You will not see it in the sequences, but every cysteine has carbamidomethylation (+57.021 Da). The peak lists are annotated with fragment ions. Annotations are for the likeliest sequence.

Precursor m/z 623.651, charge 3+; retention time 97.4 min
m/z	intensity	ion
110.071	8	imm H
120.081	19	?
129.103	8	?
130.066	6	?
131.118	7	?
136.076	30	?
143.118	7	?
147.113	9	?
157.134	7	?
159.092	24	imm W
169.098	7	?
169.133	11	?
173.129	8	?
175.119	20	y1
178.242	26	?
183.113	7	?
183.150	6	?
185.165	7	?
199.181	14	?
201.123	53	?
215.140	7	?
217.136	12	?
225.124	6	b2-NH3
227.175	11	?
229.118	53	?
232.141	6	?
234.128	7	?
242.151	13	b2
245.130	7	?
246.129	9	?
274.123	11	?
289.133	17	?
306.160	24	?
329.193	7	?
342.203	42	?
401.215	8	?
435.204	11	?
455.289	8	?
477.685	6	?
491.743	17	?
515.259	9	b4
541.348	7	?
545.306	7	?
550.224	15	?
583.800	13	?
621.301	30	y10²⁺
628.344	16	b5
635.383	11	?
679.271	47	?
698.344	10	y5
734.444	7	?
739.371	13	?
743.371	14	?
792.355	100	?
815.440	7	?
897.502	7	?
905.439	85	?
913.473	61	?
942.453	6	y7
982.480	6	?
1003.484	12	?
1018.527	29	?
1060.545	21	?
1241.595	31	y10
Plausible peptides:
* LQCLLPAMMLHEAWR (0.90)
Intensity explained: 15%
Bonds covered: 6 of 14
Observed mass: 1867.931 Da
Looks chimeric with: DLLLLEDEMR, charge 2, m/z 623.82; its peaks: 229.118: b2, 306.160: y2, 342.203: b3, 435.204: y3, 455.289: b4, 679.271: y5, 792.355: y6, 905.439: y7, 1018.527: y8

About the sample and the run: The biological material was derived from Moorella thermoacetica ATCC 39073. Experimental condition: strain: ATCC 39073. The digesting enzyme was trypsin. Spectra were recorded on Orbitrap Fusion Lumos using HCD fragmentation.